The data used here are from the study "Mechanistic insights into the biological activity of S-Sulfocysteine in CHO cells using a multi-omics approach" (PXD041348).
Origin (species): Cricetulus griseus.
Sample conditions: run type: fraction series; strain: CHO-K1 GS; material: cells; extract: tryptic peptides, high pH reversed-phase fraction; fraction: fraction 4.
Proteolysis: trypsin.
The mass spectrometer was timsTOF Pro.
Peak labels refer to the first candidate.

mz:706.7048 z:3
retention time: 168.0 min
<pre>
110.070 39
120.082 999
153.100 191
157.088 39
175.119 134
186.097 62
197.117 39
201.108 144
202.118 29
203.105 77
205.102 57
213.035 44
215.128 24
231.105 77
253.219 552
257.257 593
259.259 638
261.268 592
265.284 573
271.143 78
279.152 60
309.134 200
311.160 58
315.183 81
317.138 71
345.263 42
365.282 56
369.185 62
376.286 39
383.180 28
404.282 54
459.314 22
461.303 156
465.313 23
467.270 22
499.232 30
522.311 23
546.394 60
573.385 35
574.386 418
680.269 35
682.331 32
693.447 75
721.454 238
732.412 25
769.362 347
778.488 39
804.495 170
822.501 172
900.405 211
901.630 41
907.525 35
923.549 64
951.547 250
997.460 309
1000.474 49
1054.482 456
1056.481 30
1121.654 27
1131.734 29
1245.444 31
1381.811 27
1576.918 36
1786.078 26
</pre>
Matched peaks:
ion	m/z
y1	175.119
y5	682.331
y6	769.362
y7	900.405
y8	997.460
y8++	499.232
y9	1054.482
b1	404.282
b2	461.303
b3	574.386
b4	721.454
b5	822.501
b6	951.547
b8	1121.654
b5-H2O	804.495
a1	376.286
a3	546.394
a6	923.549
Imm-F	120.082
Ranking: {"[+304.2071]-VGLFTEIGPMSC[+57.0215]FISR": "99%"}
Modified residues: a TMTpro tag on the N-terminus and carbamidomethylation on C12
Explained intensity: 45%
Bonds covered: 12 of 15
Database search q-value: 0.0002